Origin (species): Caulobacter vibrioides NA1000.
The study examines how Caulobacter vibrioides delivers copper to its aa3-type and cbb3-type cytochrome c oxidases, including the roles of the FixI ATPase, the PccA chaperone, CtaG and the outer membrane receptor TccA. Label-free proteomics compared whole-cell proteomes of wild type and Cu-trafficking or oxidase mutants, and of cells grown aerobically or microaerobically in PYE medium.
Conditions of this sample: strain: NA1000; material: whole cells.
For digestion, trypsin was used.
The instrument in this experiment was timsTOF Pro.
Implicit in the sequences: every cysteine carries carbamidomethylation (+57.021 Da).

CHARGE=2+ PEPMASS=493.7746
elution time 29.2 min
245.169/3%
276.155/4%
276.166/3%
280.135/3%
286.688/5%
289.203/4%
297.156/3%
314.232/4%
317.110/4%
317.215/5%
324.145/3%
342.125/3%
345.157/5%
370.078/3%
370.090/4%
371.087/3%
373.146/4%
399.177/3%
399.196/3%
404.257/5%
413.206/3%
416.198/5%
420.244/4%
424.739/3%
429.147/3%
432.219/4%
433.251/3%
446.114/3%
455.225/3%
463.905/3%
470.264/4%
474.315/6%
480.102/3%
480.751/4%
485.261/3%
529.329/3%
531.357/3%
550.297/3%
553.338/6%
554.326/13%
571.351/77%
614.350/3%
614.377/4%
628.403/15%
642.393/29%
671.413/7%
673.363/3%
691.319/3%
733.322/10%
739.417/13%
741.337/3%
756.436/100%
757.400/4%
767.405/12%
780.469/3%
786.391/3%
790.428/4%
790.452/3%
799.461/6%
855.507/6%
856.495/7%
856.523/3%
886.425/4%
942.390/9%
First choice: MVNAPSVLR
Reliability: 99%
Mods: none
Monoisotopic mass: 985.5379 Da
Intensity explained: 54%
Backbone bonds with an ion: 4 of 8
Taxon: Caulobacter vibrioides
Order not fixed by the main ion series: P5-R9
Peak annotations: y5 at 571.351, y6 at 642.393, y7 at 756.436, y8 at 855.507, b3 at 345.157, b4 at 416.198, y5-H2O at 553.338, y5-NH3 at 554.326, y7-NH3 at 739.417, b4-NH3 at 399.177, prec-NH3 2+ at 485.261